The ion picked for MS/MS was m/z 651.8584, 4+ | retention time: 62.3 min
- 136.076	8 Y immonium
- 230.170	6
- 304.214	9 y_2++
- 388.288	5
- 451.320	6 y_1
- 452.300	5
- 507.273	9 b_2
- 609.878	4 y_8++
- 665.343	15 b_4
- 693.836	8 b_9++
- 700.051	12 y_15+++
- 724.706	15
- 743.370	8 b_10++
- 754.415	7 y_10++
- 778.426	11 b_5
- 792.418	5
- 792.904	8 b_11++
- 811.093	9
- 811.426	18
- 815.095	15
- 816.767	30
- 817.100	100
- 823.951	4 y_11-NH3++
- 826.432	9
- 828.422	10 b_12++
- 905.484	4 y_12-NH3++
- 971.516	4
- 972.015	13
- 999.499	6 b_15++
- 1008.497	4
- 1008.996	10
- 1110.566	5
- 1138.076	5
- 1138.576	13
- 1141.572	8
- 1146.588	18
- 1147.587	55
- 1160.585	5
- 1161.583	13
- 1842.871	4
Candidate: [TMTpro]-SDSAIYRC[Carbamidomethyl]EVVALNDRK[TMTpro] [firm]
PTMs: a TMTpro tag on the N-terminus, carbamidomethylation on C8 and a TMTpro tag on K17; Chemical formula: C99[13C]14H188N28[15N]4O35S; Calculated mass: 2603.3987 Da; Intensity explained: 26%; Backbone bonds with an ion: 10 of 16; Source protein: Junctional adhesion molecule C (Jam3, Q9D8B7); Species: Mus musculus; Observed mass: 2603.404 Da

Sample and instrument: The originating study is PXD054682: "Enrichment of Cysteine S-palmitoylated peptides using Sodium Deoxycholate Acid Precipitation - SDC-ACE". Species in the dataset: Acyrthosiphon pisum and Mus musculus. Conditions of this sample: material: tissue membrane protein fraction (pooled TMT mix of six tissues); tmt channels: kidney, heart, brain, liver, brown adipose tissue, white adipose tissue (2 replicates each), tissue mixture; extract: SDC-ACE enriched de-palmitoylated peptides; method: TMTpro labelling, high pH RP fractionation, Orbitrap Exploris 480, HCD; fraction: high pH fraction 05. Enzymatic digestion was performed using trypsin. Method used for fragmentation: HCD.